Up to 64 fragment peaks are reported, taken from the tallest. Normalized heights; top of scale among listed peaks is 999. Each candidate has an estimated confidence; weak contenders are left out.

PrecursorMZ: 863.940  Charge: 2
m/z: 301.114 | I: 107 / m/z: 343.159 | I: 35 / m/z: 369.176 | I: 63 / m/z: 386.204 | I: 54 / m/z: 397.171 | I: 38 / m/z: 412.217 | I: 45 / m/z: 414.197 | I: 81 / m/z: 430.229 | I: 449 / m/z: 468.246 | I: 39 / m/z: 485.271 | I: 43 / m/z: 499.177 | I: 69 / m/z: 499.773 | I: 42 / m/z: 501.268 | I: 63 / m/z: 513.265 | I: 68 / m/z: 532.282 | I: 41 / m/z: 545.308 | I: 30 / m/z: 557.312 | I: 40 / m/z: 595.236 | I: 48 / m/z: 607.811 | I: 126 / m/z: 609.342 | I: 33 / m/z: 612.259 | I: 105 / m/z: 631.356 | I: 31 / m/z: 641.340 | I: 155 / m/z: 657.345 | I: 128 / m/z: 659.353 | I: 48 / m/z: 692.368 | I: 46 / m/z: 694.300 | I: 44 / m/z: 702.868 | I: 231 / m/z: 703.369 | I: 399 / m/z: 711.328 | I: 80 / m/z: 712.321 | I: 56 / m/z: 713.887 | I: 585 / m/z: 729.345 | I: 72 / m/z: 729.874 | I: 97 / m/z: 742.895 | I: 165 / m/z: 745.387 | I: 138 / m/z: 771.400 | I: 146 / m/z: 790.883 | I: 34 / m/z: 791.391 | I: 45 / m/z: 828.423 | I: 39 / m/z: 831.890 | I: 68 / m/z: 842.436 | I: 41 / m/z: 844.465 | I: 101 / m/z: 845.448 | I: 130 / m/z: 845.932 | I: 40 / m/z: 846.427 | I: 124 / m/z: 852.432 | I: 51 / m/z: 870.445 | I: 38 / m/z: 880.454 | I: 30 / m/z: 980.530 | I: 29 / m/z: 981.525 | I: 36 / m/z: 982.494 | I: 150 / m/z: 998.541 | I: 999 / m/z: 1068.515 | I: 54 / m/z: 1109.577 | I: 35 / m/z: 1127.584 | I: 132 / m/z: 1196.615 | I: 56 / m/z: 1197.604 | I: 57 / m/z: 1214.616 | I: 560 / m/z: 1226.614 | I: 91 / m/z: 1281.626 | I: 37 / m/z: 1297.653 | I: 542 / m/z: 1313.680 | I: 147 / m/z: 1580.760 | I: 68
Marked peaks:
* 430.229 = y4
* 501.268 = y5 +A
* 745.387 = y7 +PF
* 998.541 = y9 +PR
* 499.773 = y9(2+)
* 1127.584 = y10 +E
* 1214.616 = y11 +S
* 607.811 = y11(2+)
* 1313.680 = y12 +V
* 657.345 = y12(2+)
* 713.887 = y13(2+) +L
* 771.400 = y14(2+) +D
* 828.423 = y15(2+) +N
* 301.114 = b3 +AND
* 414.197 = b4 +L
* 513.265 = b5 +V
* 729.345 = b7 +SE
* 982.494 = b9 +PR
* 1226.614 = b11 +PF
* 1297.653 = b12 +A
* 1580.760 = b15 +PGE
* 790.883 = b15(2+)
* 412.217 = y4-H2O
* 980.530 = y9-H2O
* 1109.577 = y10-H2O
* 397.171 = b4-NH3
* 711.328 = b7-H2O
* 386.204 = a4
* 485.271 = a5
* 343.159 = internal NDL
* 791.391 = b15(2+) 13C
Potential peptides:
1. ANDLVSEPRPFAPGEK (prob. 99%)
Modifications: none | Theoretical neutral mass: 1725.8686 Da | Share of listed intensity explained: 67% | Bonds covered: 11 of 15 | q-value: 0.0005

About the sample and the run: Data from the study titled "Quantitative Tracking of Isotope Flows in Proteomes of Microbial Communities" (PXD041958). Sample conditions: organism: acid mine drainage microbial community; material: biofilm; time: time point 0; setting: laboratory bioreactor, 40 °C, aerobic. The digestion used trypsin. The spectra come from LTQ Orbitrap Velos, and fragmentation was by CID.